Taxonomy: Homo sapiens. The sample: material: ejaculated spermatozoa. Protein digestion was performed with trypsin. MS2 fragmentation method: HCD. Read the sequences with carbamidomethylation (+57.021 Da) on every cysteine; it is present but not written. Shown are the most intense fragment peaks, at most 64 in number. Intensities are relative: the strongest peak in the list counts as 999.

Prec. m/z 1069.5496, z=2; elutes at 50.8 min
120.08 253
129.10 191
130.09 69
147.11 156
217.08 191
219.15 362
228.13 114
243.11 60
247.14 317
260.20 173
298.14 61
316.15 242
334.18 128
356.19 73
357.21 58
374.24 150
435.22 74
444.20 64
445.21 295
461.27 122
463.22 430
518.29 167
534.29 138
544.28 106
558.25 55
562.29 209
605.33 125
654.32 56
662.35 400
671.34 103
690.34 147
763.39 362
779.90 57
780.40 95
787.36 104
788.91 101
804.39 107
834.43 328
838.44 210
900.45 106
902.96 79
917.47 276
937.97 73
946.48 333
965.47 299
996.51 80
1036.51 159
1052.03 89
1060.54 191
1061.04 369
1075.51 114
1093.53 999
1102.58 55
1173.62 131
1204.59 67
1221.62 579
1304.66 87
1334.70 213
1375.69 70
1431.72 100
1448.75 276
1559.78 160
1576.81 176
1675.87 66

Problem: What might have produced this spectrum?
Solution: FVSEVQNLKGAMATGSGSNLK - 99%

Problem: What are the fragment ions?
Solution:
* 120.08 = imm. F
* 129.10 = y1-H2O
* 130.09 = y1-NH3
* 147.11 = y1
* 217.08 = internal SE
* 219.15 = a2
* 228.13 = internal VQ
* 243.11 = internal QN
* 247.14 = b2
* 260.20 = y2
* 298.14 = internal VSE-H2O
* 316.15 = internal VSE
* 334.18 = b3
* 356.19 = internal QNL
* 357.21 = y3-NH3
* 374.24 = y3
* 435.22 = a4
* 445.21 = b4-H2O
* 461.27 = y4
* 463.22 = b4
* 518.29 = y5
* 534.29 = a5
* 544.28 = b5-H2O
* 562.29 = b5
* 605.33 = y6
* 662.35 = y7
* 690.34 = b6
* 763.39 = y8
* 779.90 = y16-H2O++
* 780.40 = y16-NH3++
* 787.36 = b7-NH3
* 788.91 = y16++
* 804.39 = b7
* 834.43 = y9
* 838.44 = y17++
* 900.45 = b8-NH3
* 902.96 = y18++
* 917.47 = b8
* 937.97 = y19-NH3++
* 946.48 = y19++
* 965.47 = y10
* 1036.51 = y11
* 1060.54 = parent-H2O++
* 1061.04 = parent-NH3++
* 1075.51 = y12-H2O
* 1093.53 = y12
* 1102.58 = b10
* 1173.62 = b11
* 1204.59 = y13-NH3
* 1221.62 = y13
* 1304.66 = b12
* 1334.70 = y14
* 1375.69 = b13
* 1431.72 = y15-NH3
* 1448.75 = y15
* 1559.78 = y16-NH3
* 1576.81 = y16
* 1675.87 = y17

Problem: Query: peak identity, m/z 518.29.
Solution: Identity of m/z 518.29: y5 - the last 5 residues (GSNLK), charge 1+.

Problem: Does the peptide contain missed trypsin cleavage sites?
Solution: The enzyme failed to cut after K9, giving a count of 1.

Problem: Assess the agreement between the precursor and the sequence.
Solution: Calculated m/z: 1069.5492; error: +0.4 ppm.